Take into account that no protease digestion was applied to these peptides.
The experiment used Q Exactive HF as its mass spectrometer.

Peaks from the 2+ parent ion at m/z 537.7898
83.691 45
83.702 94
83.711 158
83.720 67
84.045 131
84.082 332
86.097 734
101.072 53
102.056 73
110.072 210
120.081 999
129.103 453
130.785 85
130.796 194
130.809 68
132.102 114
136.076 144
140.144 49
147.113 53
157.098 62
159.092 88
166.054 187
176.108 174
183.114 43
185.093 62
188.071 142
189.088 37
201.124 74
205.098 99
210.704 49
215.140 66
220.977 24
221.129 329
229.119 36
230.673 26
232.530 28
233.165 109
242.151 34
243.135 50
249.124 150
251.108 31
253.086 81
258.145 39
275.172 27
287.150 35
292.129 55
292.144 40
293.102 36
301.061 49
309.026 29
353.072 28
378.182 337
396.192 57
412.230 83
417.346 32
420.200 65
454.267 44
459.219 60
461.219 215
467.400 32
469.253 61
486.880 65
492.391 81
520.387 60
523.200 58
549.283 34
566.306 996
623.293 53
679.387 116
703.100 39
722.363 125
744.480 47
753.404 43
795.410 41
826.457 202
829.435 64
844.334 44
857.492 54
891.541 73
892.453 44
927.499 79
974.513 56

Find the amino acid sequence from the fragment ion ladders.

With a charge of 2+, the precursor at m/z 537.7898 amounts to 1073.565 Da as a neutral molecule.

y ladder from the C-terminus, baseline water + proton = 19.018:
y1 147.113: +128.095 = K
y2 275.172: +128.059 = Q
y3 412.230: +137.058 = H
y4 469.253: +57.023 = G
y5 566.306: +97.053 = P
y6 679.387: +113.081 = L/I
y7 826.457: +147.070 = F
y8 927.499: +101.042 = T
Step from the final y ion to the whole peptide (MH+): 147.07 = F

b-ion ladder, read starting at the N-terminus, from a single proton (1.007):
b2 249.124: +248.117 = possibly F + T
b3 396.192: +147.068 = F

This spectrum was matched to FTFLPGHQK, which has a computed mass of 1073.566 Da. The masses do not tell L from I, so that choice is not read from the ladders.

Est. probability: 99%
Fragment ions: 147.113 is y_1, 275.172 is y_2, 412.230 is y_3, 469.253 is y_4, 566.306 is y_5, 679.387 is y_6, 826.457 is y_7, 927.499 is y_8, 249.124 is b_2, 396.192 is b_3, 129.103 is y_1-H2O, 258.145 is y_2-NH3, 549.283 is y_5-NH3, 378.182 is b_3-H2O, 221.129 is a_2, 420.200 is int. PGHQ, 84.045 is Imm-Q-NH3, 84.082 is Imm-K-NH3, 86.097 is Imm-L/I, 101.072 is Imm-Q, 110.072 is Imm-H, 120.081 is Imm-F